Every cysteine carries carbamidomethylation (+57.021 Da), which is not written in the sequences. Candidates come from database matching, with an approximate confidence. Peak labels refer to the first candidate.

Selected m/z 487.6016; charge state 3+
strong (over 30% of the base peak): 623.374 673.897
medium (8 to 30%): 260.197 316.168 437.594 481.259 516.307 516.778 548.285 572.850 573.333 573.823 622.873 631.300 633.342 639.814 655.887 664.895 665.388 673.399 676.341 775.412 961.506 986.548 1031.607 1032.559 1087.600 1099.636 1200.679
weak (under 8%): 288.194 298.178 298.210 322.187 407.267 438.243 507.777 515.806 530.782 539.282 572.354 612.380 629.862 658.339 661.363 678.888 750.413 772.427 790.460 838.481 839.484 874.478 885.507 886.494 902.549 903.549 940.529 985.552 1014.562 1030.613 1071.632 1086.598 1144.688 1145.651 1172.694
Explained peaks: 539.282: y4 | 676.341: y5 | 775.412: y6 | 874.478: y7 | 961.506: y8 | 481.259: y8^2+ | 1032.559: y9 | 516.778: y9^2+ | 629.862: y11^2+ | 665.388: y12^2+ | 316.168: b3 | 658.339: y5-H2O | 507.777: y9-H2O^2+
Match: MALLASVVHTYQK
Estimated confidence: 99%
Chemical formula: C66H109N17O18S | Bond coverage: 9 of 12 | From protein: Propionyl-CoA carboxylase, alpha subunit (pccA, Q1DDA2) | Residues: 460-472 | Taxon: Myxococcus xanthus | Precursor neutral mass: 1459.783 Da | Cleavage: one end was not made by the enzyme | Residues the ladder does not order: T10-K13

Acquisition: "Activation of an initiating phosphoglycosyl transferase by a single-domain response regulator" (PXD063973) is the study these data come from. Derived from Myxococcus xanthus DK 1622. Recorded for this sample: strain: DK1622 background; material: cells. Digestion enzyme: trypsin. MS instrument: Orbitrap Exploris 480 | fragmentation: HCD.